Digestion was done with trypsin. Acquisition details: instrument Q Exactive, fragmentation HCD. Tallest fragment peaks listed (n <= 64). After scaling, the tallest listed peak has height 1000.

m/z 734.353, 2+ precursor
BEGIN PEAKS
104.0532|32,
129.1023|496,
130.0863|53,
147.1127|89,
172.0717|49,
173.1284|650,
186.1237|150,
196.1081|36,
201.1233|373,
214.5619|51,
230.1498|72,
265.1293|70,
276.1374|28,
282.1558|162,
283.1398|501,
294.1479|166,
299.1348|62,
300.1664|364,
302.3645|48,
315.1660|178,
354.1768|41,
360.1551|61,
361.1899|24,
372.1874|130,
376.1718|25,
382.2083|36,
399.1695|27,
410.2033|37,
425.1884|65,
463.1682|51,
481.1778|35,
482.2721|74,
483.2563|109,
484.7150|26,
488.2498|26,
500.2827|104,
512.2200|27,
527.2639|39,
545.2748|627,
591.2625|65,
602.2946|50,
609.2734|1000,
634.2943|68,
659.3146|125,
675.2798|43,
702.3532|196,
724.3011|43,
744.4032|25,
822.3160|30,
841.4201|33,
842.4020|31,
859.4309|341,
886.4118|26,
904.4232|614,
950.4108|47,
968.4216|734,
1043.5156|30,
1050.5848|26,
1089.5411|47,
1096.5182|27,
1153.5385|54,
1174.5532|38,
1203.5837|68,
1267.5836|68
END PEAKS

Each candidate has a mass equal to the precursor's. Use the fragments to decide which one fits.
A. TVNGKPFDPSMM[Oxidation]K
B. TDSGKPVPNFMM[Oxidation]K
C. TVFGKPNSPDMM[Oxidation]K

Answer: A
b and y ions matched to peaks: 20 for A, 5 for B and 10 for C.

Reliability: very strong, 99%
Assigned peaks: {"104.0532": "imm M", "129.1023": "y1-H2O", "130.0863": "y1-NH3", "147.1127": "y1", "172.0717": "int(NG)", "173.1284": "a2", "186.1237": "int(GK)", "201.1233": "b2", "230.1498": "y2-CH4SO", "276.1374": "y2-H2O", "294.1479": "y2", "300.1664": "int(NGK)", "315.1660": "b3", "354.1768": "b4-H2O", "360.1551": "int(PFD)", "361.1899": "y3-CH4SO", "372.1874": "b4", "425.1884": "y3", "463.1682": "int(PSMM[Oxidation])", "482.2721": "b5-H2O", "483.2563": "b5-NH3", "484.7150": "y8++", "488.2498": "int(KPFD)", "500.2827": "b5", "512.2200": "y4", "545.2748": "y5-CH4SO", "591.2625": "y5-H2O", "602.2946": "y11-CH4SO++", "609.2734": "y5", "634.2943": "y11++", "675.2798": "int(PFDPSM)", "702.3532": "prec-CH4SO++", "724.3011": "y6", "744.4032": "b7", "841.4201": "b8-H2O", "842.4020": "b8-NH3", "859.4309": "b8", "904.4232": "y8-CH4SO", "950.4108": "y8-H2O", "968.4216": "y8", "1043.5156": "b10", "1089.5411": "y10-CH4SO", "1096.5182": "y9", "1153.5385": "y10", "1174.5532": "b11", "1203.5837": "y11-CH4SO", "1267.5836": "y11"}